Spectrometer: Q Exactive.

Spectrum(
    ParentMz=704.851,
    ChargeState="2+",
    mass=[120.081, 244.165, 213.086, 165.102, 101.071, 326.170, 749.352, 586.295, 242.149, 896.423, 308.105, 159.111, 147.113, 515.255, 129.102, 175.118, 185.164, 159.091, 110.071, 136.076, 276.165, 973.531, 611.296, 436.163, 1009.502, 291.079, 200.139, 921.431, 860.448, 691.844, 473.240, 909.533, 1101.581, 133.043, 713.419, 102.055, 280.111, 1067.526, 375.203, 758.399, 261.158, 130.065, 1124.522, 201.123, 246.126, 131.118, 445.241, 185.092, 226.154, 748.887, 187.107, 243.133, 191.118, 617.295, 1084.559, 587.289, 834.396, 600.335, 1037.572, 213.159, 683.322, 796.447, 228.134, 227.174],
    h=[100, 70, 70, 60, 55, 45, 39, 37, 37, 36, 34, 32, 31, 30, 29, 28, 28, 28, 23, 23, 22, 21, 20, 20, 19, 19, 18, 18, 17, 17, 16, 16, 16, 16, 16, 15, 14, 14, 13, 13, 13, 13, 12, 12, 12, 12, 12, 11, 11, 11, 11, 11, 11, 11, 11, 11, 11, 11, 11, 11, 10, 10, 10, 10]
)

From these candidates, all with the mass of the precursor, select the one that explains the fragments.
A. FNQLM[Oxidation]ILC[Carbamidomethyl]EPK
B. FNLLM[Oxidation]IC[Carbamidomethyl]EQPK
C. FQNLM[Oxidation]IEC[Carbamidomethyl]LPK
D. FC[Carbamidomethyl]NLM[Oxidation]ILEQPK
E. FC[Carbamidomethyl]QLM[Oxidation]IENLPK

FC[Carbamidomethyl]QLM[Oxidation]IENLPK, candidate E.

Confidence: confident, 99%
Labelled peaks:
101.071: Imm-Q
102.055: Imm-E
120.081: Imm-F
129.102: y1-H2O
133.043: Imm-C(cam)
147.113: y1
226.154: y2-H2O
244.165: y2
280.111: a2
308.105: b2
436.163: b3
600.335: y5
713.419: y6
796.447: y7-CH4SO
860.448: y7
909.533: y8-CH4SO
973.531: y8
1084.559: y9-NH3
1101.581: y9